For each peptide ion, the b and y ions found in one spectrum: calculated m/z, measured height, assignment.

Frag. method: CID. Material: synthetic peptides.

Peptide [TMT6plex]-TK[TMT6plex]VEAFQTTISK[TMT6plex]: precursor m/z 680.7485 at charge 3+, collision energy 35
463.308 : 100 y2
631.879 : 89 b7^2
567.850 : 57 b6^2
778.487 : 46 y5
576.392 : 44 y3
458.797 : 34 b4^2
732.927 : 31 b9^2
789.469 : 31 b10^2
494.316 : 27 b5^2
376.276 : 21 y1
906.546 : 15 y6
832.985 : 14 b11^2
1134.692 : 9 b6
987.624 : 7 b5
1124.651 : 7 y8
916.587 : 6 b4
1053.614 : 6 y7
344.742 : 5 b2^2
394.276 : 5 b3^2
677.440 : 4 y4
855.514 : 3 y11^2
1262.751 : 3 b7
688.476 : 2 b2
331.218 : 1 b1
787.544 : 1 b3
1253.694 : 1 y9

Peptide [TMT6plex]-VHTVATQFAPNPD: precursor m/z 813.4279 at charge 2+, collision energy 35
746.909 : 100 b12^2
1281.715 : 47 b10
698.383 : 39 b11^2
345.140 : 31 y3
649.312 : 20 y12^2
641.361 : 18 b10^2
557.316 : 13 b8^2
483.782 : 12 b7^2
567.345 : 11 b3
666.414 : 10 b4
737.451 : 9 b5
788.357 : 9 y7
442.193 : 6 y4
592.835 : 5 b9^2
660.299 : 5 y6
1184.662 : 4 b9
513.230 : 3 y5
838.498 : 3 b6
889.405 : 3 y8
960.442 : 3 y9
1297.617 : 3 y12
1395.758 : 3 b11
329.239 : 2 b1
966.557 : 2 b7
419.753 : 1 b6^2
466.298 : 1 b2
1059.510 : 1 y10
1113.625 : 1 b8

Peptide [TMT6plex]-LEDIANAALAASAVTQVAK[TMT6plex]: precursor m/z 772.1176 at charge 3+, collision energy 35
447.313 : 100 y2
376.276 : 84 y1
546.381 : 71 y3
674.440 : 53 y4
874.556 : 21 y6
700.408 : 11 b4
885.488 : 11 b6
945.593 : 11 y7
1140.646 : 11 b9
1282.720 : 11 b11
473.300 : 8 y7^2
587.324 : 8 b3
1027.562 : 8 b8
343.254 : 5 b1
956.525 : 5 b7
1032.625 : 5 y8
1211.683 : 5 b10
922.028 : 3 y17^2
1103.662 : 3 y9
1539.858 : 3 b14

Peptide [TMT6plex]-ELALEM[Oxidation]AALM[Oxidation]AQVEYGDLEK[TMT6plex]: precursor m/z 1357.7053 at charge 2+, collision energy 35
1187.654 : 100 b9
1309.684 : 100 y9
618.402 : 95 y3
785.461 : 91 b5
1082.557 : 91 y7
953.514 : 86 y6
1074.570 : 86 b8
1380.721 : 86 y10
1181.625 : 73 y8
790.451 : 64 y5
543.334 : 50 b3
1527.756 : 50 y11
656.418 : 45 b4
1003.533 : 45 b7
1334.690 : 41 b10
1640.840 : 41 y12
932.496 : 36 b6
1711.877 : 36 y13
1405.727 : 32 b11
1632.854 : 27 b13
472.297 : 23 b2
1782.915 : 23 y14
1533.785 : 18 b12
1761.896 : 18 b14
505.318 : 14 y2
733.429 : 14 y4
1929.950 : 14 y15
1924.960 : 9 b15
376.276 : 5 y1

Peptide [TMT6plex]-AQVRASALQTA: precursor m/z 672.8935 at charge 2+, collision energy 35
577.846 : 100 b9^2
628.370 : 53 b10^2
513.817 : 18 b8^2
1026.626 : 16 b8
301.207 : 8 b1
1154.684 : 8 b9
429.266 : 7 b2
457.274 : 7 b7^2
1044.580 : 7 y10
913.542 : 6 b7
528.334 : 5 b3
916.521 : 4 y9
421.756 : 3 b6^2
522.793 : 3 y10^2
817.453 : 3 y8
842.505 : 2 b6
319.161 : 1 y3
684.435 : 1 b4
755.473 : 1 b5

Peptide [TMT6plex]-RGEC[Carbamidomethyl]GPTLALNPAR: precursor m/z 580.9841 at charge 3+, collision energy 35
699.872 : 100 b11^2
641.373 : 58 y6
550.790 : 48 b8^2
494.248 : 43 b7^2
642.850 : 41 b10^2
570.336 : 36 y5
783.917 : 35 b13^2
586.308 : 32 b9^2
754.457 : 27 y7
457.252 : 24 y4
748.398 : 15 b12^2
343.209 : 14 y3
443.293 : 12 b2
395.197 : 11 b5^2
952.557 : 11 y9
286.671 : 9 b3^2
855.505 : 9 y8
175.119 : 8 y1
572.335 : 8 b3
366.687 : 6 b4^2
476.782 : 5 y9^2
789.388 : 5 b5
987.488 : 5 b7
1009.579 : 5 y10
321.190 : 3 y6^2
1169.609 : 3 y11
1171.609 : 3 b9
386.271 : 2 b1
678.340 : 2 y13^2
1100.572 : 2 b8
1284.693 : 2 b10
193.639 : 1 b1^2
1398.736 : 1 b11

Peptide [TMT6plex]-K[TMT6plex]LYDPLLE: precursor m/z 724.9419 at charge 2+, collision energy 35
489.805 : 100 b4^2
651.415 : 34 b7^2
594.873 : 32 b6^2
978.602 : 17 b4
471.281 : 6 y4
538.331 : 5 b5^2
587.428 : 2 b1
863.576 : 2 b3
261.145 : 1 y2
1188.739 : 1 b6

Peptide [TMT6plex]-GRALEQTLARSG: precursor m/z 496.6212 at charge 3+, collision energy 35
442.761 : 100 b6^2
378.732 : 52 b5^2
549.827 : 52 b8^2
585.346 : 45 b9^2
604.341 : 38 y6
732.400 : 37 y7
390.210 : 25 y4
503.294 : 19 y5
487.767 : 18 y9^2
443.293 : 12 b2
314.211 : 8 b4^2
222.150 : 7 b2^2
431.225 : 7 y8^2
257.669 : 5 b3^2
319.172 : 5 y3
601.336 : 5 y11^2
861.442 : 5 y8
163.071 : 4 y2
302.674 : 3 y6^2
663.396 : 3 b10^2
287.192 : 2 b1
366.704 : 2 y7^2
514.330 : 2 b3
523.285 : 2 y10^2
627.414 : 2 b4
756.457 : 2 b5
974.527 : 2 y9
1045.564 : 2 y10
706.912 : 1 b11^2
884.515 : 1 b6
985.563 : 1 b7

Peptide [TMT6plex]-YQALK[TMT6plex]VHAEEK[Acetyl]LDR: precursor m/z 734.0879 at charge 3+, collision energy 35
1013.572 : 100 b13^2
702.378 : 97 y5
531.839 : 33 b5^2
581.373 : 32 b6^2
649.903 : 30 b7^2
685.421 : 26 b8^2
814.464 : 22 b10^2
902.458 : 18 y7
904.515 : 18 y13^2
705.413 : 16 b4
840.486 : 16 y12^2
1039.517 : 16 y8
573.336 : 15 y4
899.517 : 15 b11^2
804.967 : 12 y11^2
749.943 : 11 b9^2
831.421 : 11 y6
592.329 : 9 b3
748.425 : 9 y10^2
521.292 : 8 b2
1138.585 : 8 y9
956.059 : 6 b12^2
1062.671 : 5 b5
393.234 : 4 b1
520.262 : 3 y8^2
1161.740 : 3 b6
287.171 : 1 y4^2
290.146 : 1 y2
351.693 : 1 y5^2